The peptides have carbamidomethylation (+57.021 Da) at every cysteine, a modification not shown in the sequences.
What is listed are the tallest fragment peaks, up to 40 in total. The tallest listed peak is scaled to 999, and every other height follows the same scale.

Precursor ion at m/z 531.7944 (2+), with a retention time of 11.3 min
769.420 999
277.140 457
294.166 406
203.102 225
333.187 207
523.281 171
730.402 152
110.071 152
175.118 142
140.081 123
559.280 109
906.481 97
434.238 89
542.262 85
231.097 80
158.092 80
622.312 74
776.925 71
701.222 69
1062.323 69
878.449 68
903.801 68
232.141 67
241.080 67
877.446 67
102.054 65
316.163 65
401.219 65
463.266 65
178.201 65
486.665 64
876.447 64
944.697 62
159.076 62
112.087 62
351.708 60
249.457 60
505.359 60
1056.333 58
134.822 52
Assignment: HRPLPETGR [0.99]
Chemical formula: C45H75N17O13
Theoretical neutral mass: 1061.5730 Da
Precursor error: +1.1 ppm
Order not fixed by the main ion series: P3-L4, P5-E6
Matched peaks: 102.054 -> immonium E; 110.071 -> immonium H; 112.087 -> immonium R-NH3; 158.092 -> y1-NH3+; 159.076 -> internal TG; 175.118 -> y1+; 203.102 -> internal ET-CO; 231.097 -> internal ET; 232.141 -> y2+; 277.140 -> b2-NH3+; 294.166 -> b2+; 316.163 -> y3-NH3+; 333.187 -> y3+; 463.266 -> y8++; 523.281 -> precursor-NH3++; 542.262 -> y5-NH3+; 559.280 -> y5+; 730.402 -> b6+; 769.420 -> y7+

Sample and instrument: Conditions of this sample: run type: standard. Fragmentation was done with HCD. Source: synthetic peptides.